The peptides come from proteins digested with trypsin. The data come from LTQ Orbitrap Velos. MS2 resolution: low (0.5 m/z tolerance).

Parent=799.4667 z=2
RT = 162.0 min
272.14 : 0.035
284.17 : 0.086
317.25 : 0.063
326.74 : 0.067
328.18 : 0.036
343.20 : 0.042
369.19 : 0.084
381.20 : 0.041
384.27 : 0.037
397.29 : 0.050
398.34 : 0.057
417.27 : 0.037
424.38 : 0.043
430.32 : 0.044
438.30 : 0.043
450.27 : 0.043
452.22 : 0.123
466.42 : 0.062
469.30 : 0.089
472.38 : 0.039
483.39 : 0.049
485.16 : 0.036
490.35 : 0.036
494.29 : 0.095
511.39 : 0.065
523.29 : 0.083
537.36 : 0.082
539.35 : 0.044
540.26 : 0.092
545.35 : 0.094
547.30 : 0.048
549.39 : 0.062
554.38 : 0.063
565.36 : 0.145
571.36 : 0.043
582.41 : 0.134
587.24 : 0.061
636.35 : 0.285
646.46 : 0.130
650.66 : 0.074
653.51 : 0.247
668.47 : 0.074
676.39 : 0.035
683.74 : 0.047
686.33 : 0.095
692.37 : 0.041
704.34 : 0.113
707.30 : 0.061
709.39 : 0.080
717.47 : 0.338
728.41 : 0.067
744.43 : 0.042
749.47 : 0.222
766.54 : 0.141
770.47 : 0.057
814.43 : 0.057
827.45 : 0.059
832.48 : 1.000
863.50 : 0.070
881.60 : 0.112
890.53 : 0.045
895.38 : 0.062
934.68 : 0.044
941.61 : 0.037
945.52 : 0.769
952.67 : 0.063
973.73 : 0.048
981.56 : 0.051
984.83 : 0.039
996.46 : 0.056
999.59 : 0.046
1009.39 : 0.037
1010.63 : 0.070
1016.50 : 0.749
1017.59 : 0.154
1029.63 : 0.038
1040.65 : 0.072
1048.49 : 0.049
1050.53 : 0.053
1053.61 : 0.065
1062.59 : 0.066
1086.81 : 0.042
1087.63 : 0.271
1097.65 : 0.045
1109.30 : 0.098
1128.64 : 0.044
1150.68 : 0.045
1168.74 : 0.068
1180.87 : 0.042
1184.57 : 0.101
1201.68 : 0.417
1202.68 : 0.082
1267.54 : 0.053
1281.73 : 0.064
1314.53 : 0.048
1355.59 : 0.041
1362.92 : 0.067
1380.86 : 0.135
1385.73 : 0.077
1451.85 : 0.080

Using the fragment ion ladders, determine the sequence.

Precursor: m/z 799.4667; charge: 2+; neutral mass: 1596.919 Da.

Start at 19.018 (water plus a proton) and follow the y series from the C-terminus:
y 317.25: +298.23 = a stretch that the mass alone does not identify
y 430.32: +113.07 = L/I
y 545.35: +115.03 = D
y 646.46: +101.11 = T
y 717.47: +71.01 = A
y 832.48: +115.01 = D
y 945.52: +113.04 = L/I
y 1016.50: +70.98 = A
y 1087.63: +71.13 = A
y 1201.68: +114.05 = N
y 1385.73: +184.05 = possibly A + L/I, or P + S
From: last y ion; to: whole peptide (MH+); difference: 212.20 = possibly D + P, or L/I + V

b-ion series, N-terminus onward, starting at 1.007 (a proton):
b 284.17: +283.16 = possibly P + W
b 397.29: +113.12 = L/I
b 511.39: +114.10 = N
b 582.41: +71.02 = A
b 653.51: +71.10 = A
b 766.54: +113.03 = L/I
b 881.60: +115.06 = D
b 952.67: +71.07 = A
b 1053.61: +100.94 = T
b 1168.74: +115.13 = D
b 1281.73: +112.99 = L/I
b 1380.86: +99.13 = V
b 1451.85: +70.99 = A
From the final b ion to the full peptide (MH+, water subtracted): 128.07 = K/Q

Joining the ladders at b 284.17 and y 1385.73: 70.97 = A

These singly charged ions give only part of the sequence: (212.20 Da)ALNAALDATDLVA(K/Q). Each L may be isoleucine.

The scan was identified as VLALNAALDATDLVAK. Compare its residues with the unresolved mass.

VL weighs 212.152, for the gap of 212.20.
Total: 1596.909 Da calculated, 1596.919 Da from the precursor.

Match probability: 99%
Fragment annotation: y8 = 832.48; y9 = 945.52; y10 = 1016.50; y12 = 1201.68; y7 = 717.47; b7-NH3 = 636.35; y11 = 1087.63; b7 = 653.51; b8-NH3 = 749.47; y10+i = 1017.59; b6-NH3 = 565.36; b8 = 766.54; b14 = 1380.86; b6 = 582.41; y6 = 646.46; b9 = 881.60; y12-NH3 = 1184.57; b5-NH3 = 494.29; y5 = 545.35; b3 = 284.17; y12+i = 1202.68; b15 = 1451.85; y14 = 1385.73; b9-H2O = 863.50; b12 = 1168.74; b11 = 1053.61; b5 = 511.39; b13 = 1281.73; y3 = 317.25; b10 = 952.67; a6 = 554.38; y8-H2O = 814.43; b4 = 397.29; a5 = 483.39; y10-NH3 = 999.59; b12-H2O = 1150.68; y4 = 430.32